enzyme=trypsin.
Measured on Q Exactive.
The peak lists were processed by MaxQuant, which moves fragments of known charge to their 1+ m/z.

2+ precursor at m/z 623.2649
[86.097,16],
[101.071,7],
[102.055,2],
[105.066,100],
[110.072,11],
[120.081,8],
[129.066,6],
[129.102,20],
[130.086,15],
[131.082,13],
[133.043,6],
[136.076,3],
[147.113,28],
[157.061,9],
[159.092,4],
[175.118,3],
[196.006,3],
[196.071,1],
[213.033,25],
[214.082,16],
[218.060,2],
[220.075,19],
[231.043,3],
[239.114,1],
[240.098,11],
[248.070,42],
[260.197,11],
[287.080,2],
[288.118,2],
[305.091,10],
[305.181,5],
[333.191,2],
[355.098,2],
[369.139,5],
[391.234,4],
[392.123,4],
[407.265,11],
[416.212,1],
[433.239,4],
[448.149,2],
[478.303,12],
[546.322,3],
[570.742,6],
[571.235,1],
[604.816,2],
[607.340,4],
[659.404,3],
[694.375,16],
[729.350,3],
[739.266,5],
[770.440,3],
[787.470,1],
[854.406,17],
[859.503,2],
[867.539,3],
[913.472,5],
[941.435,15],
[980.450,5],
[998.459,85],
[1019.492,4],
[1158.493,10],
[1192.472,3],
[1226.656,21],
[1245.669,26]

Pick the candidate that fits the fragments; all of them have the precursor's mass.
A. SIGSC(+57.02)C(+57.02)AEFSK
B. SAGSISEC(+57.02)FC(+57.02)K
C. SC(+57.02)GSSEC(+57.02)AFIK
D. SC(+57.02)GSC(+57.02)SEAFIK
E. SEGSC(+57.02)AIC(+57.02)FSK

D, that is, SC(+57.02)GSC(+57.02)SEAFIK.

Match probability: 99%
Matched peaks:
86.097,immonium L/I
102.055,immonium E
120.081,immonium F
129.102,y1-H2O
130.086,y1-NH3
133.043,immonium C(cam)
147.113,y1
218.060,C(+57.02)G internal
220.075,a2
248.070,b2
260.197,y2
287.080,b3-H2O
288.118,SEA internal
305.091,b3
392.123,b4
407.265,y3
448.149,C(+57.02)SEA internal
478.303,y4
570.742,y10-H2O²⁺
571.235,y10-NH3²⁺
607.340,y5
694.375,y6
854.406,y7
941.435,y8
980.450,y9-H2O
998.459,y9
1158.493,y10